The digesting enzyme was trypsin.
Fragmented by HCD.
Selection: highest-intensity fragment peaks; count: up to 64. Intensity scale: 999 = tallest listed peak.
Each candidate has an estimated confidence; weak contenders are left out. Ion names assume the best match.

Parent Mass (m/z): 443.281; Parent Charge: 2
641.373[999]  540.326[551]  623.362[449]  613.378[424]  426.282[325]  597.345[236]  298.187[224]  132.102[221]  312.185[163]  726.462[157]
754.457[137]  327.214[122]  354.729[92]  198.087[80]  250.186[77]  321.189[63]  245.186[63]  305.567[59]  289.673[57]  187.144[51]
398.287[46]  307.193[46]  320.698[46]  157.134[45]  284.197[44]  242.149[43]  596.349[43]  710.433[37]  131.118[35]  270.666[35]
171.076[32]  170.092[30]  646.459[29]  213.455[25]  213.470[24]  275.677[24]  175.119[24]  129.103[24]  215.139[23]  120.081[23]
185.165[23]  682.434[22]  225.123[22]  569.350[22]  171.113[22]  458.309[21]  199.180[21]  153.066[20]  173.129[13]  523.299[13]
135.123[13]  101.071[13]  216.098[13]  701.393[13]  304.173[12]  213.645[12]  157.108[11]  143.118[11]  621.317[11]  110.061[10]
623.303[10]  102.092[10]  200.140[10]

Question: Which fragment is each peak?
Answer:
| m/z | ion |
|---|---|
| 132.10 | y1 +L |
| 245.19 | y2 +L |
| 327.21 | b3 +RVA |
| 426.28 | b4 +V |
| 213.65 | b4++ |
| 540.33 | b5 +N |
| 270.67 | b5++ |
| 641.37 | b6 +T |
| 321.19 | b6++ |
| 754.46 | b7 +L |
| 523.30 | b5-NH3 |
| 623.36 | b6-H2O |
| 312.19 | b6-H2O++ |
| 398.29 | a4 |
| 613.38 | a6 |
| 726.46 | a7 |
| 143.12 | VA-CO internal |
| 171.11 | VA internal |
| 187.14 | TL-CO internal |
| 198.09 | NT-H2O internal |
| 215.14 | TL internal |
| 216.10 | NT internal |

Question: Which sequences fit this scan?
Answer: RVAVNTLL (almost certain, 98%)

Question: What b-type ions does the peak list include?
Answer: b3, b4, b5, b6 and b7.